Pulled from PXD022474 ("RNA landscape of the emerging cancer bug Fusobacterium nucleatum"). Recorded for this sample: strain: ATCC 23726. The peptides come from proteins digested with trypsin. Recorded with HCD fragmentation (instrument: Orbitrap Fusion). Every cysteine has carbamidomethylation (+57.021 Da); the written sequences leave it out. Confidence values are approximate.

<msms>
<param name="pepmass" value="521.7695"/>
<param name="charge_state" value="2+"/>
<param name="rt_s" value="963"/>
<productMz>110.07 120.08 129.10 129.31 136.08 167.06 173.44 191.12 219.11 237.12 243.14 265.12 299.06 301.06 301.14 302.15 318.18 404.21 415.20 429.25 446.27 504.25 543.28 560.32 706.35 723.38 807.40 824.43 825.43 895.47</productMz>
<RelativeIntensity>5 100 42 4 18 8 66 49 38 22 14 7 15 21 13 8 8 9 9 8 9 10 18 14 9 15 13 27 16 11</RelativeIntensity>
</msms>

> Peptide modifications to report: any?
Modifications to report: none.

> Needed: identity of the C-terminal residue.
Lysine (K).

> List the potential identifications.
1. FATYNKGNK (99%)

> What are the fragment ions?
imm. F 120.08
y1-H2O 129.10
imm. Y 136.08
a2 191.12
b2 219.11
y2-H2O 243.14
b3-H2O 302.15
y3 318.18
y7-NH3(2+) 404.21
y4-NH3 429.25
y4 446.27
y5-NH3 543.28
y5 560.32
y6-NH3 706.35
y6 723.38
y7-NH3 807.40
y7 824.43
y8 895.47